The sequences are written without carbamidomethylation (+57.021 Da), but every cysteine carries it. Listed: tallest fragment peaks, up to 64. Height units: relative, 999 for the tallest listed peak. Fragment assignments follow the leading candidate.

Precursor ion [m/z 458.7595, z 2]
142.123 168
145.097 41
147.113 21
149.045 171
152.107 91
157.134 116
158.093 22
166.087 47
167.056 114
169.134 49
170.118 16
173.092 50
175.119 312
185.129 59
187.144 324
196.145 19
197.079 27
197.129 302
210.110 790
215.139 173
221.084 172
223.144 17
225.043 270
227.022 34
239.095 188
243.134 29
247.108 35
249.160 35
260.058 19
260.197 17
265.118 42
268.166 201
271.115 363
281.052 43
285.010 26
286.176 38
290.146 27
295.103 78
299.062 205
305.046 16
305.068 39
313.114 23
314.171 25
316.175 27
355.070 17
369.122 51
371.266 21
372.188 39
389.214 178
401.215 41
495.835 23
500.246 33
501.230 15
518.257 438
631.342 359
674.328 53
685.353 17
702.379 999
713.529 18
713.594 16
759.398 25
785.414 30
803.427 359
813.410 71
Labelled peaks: 702.379 -> y6, 518.257 -> y4, 631.342 -> y5, 803.427 -> y7, 187.144 -> a2, 175.119 -> y1, 197.129 -> b2-H2O, 268.166 -> b3-H2O, 389.214 -> y3, 215.139 -> b2, 157.134 -> int(AI-CO), 185.129 -> int(AI), 173.092 -> int(TA), 145.097 -> int(TA-CO), 372.188 -> y3-NH3, 286.176 -> b3, 500.246 -> y4-H2O, 785.414 -> y7-H2O, 243.134 -> int(IE), 290.146 -> y2, 316.175 -> y5(2+), 314.171 -> int(AIE), 158.093 -> y1-NH3, 685.353 -> y6-NH3, 501.230 -> y4-NH3
Leading candidate: LTAIEVDR
Confidence: firm
Modifications: none
Mass error: +2.1 ppm
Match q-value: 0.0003
Organism: Mus musculus
Residues the ladder does not order: none

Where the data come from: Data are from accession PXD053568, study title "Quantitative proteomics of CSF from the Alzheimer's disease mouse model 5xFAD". The analysed material came from Mus musculus. The study tests how amyloid pathology in the 5xFAD Alzheimer's disease mouse model changes the cerebrospinal fluid proteome, using an improved CSF collection method. CSF from 7-month-old 5xFAD mice and wild-type littermates (n = 5 each) was analysed by label-free LC-MS/MS with both data-dependent and data-independent acquisition. 5 µL CSF digested with LysC/trypsin in ammonium bicarbonate with deoxycholate, reduced and alkylated, STAGE-tip C18 desalting; EASY-nLC 1000, 120 min gradient, Q Exactive HF, DDA and DIA; label-free quantification. The sample: material: cerebrospinal fluid. Proteins were digested with trypsin. Spectra were acquired by HCD fragmentation; the instrument was Q Exactive HF.